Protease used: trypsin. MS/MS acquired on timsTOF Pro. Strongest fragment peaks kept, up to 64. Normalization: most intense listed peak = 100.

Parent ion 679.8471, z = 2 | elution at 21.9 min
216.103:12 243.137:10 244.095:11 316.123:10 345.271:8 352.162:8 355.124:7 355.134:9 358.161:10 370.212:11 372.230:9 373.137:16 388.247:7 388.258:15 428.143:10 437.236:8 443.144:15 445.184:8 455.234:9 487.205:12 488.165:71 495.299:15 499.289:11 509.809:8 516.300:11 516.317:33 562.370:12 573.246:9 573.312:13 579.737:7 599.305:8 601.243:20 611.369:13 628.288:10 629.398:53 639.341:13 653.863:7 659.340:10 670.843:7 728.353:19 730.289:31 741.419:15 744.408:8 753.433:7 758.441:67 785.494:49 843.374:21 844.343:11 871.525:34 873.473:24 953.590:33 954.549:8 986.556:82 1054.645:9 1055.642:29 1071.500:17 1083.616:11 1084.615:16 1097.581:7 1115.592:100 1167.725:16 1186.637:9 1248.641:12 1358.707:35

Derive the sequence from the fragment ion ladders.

Precursor m/z 679.8471 at 2+ works out to 1357.680 Da neutral mass.

y series, read from the C-terminus, starting from water plus a proton (19.018):
y(n) 388.258: +369.240 = residues not identified by this step
y(n) 516.317: +128.059 = Q
y(n) 629.398: +113.081 = L/I
y(n) 758.441: +129.043 = E
y(n) 871.525: +113.084 = L/I
y(n) 986.556: +115.031 = D
y(n) 1115.592: +129.036 = E
y(n) 1186.637: +71.045 = A
Interval from the last y ion to the full peptide (MH+): 172.05 = D with the terminal +57.02

b series | from N-terminus | start H+ (1.007):
b2 244.095: +243.088 = a gap consistent with D + Q, or E + N, or G + W
b3 373.137: +129.042 = E
b4 488.165: +115.028 = D
b5 601.243: +113.078 = L/I
b6 730.289: +129.046 = E
b7 843.374: +113.085 = L/I

These singly charged ions give only part of the sequence: (+57.02)-DAEDLELQ<369.240>. I and L are not distinguished.

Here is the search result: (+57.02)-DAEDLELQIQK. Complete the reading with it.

IQK weighs 369.238, for the gap of 369.240.
Total: 1357.673 Da calculated, 1357.680 Da from the precursor.

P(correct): 0.85
Not ruled out: D(+57.02)AEDLELQIQK (0.05)
Fragment assignments for the leading candidate: 1115.592 -> y9, 986.556 -> y8, 488.165 -> b4, 758.441 -> y6, 629.398 -> y5, 871.525 -> y7, 516.317 -> y4, 730.289 -> b6, 843.374 -> b7, 601.243 -> b5, 373.137 -> b3, 741.419 -> y6-NH3, 388.258 -> y3, 487.205 -> EDLE internal, 499.289 -> y4-NH3, 244.095 -> b2, 370.212 -> QIQ internal, 358.161 -> EDL internal, 243.137 -> LE internal, 1186.637 -> y10, 355.124 -> b3-H2O, 1097.581 -> y9-H2O, 670.843 -> precursor-H2O(2+)